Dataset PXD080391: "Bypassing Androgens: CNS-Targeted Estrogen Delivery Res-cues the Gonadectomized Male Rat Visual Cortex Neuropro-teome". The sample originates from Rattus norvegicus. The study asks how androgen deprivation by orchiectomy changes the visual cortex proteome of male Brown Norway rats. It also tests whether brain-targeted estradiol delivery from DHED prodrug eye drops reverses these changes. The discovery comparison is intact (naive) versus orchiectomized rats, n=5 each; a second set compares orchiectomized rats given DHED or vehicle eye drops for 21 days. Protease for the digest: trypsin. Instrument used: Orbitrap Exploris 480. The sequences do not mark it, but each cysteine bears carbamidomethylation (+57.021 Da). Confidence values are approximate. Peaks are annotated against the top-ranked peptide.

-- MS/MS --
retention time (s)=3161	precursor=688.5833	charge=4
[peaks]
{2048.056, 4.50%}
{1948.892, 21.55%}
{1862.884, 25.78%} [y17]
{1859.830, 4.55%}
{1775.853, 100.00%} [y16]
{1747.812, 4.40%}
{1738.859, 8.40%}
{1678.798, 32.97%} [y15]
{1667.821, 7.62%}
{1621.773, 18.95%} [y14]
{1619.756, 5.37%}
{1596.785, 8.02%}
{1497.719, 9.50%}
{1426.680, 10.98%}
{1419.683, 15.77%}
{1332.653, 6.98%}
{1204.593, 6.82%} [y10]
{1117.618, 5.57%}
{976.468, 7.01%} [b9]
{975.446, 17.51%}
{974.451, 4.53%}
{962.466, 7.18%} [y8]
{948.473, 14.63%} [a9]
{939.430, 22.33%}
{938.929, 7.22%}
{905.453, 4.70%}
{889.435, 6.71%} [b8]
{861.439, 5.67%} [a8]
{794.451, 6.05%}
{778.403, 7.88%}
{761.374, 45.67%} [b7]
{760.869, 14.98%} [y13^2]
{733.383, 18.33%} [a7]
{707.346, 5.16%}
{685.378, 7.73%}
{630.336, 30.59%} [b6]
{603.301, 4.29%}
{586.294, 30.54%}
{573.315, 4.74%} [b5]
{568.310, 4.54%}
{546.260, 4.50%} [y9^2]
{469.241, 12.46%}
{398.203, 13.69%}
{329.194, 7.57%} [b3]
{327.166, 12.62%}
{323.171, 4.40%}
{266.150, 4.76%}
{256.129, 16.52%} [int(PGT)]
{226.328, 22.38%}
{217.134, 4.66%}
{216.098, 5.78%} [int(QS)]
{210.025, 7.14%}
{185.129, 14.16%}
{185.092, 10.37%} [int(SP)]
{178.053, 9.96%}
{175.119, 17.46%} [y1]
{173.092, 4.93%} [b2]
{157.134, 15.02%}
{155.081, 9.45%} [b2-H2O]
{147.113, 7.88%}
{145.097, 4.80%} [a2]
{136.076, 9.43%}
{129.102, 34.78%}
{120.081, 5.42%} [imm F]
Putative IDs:
1) TARPFGMQSPGTTSQIEQSPMMGRR (very high, 99%)
Elemental formula: C113H187N37O37S3; Monoisotopic mass: 2750.3051 Da; Intensity explained: 51%; Bond coverage: 14 of 24; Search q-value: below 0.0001; Protein match: Synaptopodin (Synpo, Q9Z327); Location: 472-496; Species: Rattus norvegicus; Observed mass: 2750.304 Da; Residues whose order the peaks leave open: T1-A2, P4-F5, T13-Q15, Q18-R24